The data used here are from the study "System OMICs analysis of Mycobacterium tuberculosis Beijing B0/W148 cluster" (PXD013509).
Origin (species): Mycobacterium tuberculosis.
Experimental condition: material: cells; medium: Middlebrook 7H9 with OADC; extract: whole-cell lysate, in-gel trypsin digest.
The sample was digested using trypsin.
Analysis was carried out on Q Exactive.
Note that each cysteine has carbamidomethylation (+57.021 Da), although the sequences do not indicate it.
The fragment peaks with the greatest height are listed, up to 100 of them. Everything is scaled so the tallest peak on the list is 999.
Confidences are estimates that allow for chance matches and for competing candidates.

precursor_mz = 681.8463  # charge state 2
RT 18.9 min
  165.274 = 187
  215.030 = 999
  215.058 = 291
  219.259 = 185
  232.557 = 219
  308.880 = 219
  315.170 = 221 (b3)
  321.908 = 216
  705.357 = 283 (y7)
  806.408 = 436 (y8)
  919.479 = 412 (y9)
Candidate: KDAELTASADSVR (prob. 0.90)
Molecular formula: C55H95N17O23 | Calculated mass: 1361.6787 Da | Cleavages seen: 4 of 12 | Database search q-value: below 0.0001 | Measured neutral mass: 1361.678 Da